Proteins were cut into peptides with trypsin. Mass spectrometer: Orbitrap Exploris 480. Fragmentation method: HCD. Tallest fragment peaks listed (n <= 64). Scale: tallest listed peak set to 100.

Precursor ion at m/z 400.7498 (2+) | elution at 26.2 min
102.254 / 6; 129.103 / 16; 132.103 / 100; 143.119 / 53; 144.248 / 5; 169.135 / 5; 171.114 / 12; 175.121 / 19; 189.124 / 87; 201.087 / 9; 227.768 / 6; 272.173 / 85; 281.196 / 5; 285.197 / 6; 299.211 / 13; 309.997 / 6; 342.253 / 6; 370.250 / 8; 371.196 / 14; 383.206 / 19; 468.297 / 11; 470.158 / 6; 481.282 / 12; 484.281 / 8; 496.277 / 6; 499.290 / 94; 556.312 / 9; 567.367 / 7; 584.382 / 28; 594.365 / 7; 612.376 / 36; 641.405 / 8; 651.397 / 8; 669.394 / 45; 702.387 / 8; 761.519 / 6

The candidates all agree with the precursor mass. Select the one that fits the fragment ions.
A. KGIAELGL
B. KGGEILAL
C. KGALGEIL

Select A (KGIAELGL). Compare the matched b and y ions: 7 for A, 2 for B and 4 for C.

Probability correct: 99%
Peak annotations: 132.103 [y(1)], 499.290 [b(5)], 189.124 [y(2)], 669.394 [b(7)], 612.376 [b(6)], 584.382 [a(6)], 371.196 [internal-GIAE], 299.211 [b(3)], 481.282 [b(5)-H2O], 171.114 [y(2)-H2O], 201.087 [internal-AE], 641.405 [a(7)], 370.250 [b(4)], 484.281 [y(5)-H2O], 594.365 [b(6)-H2O], 342.253 [a(4)], 281.196 [b(3)-H2O]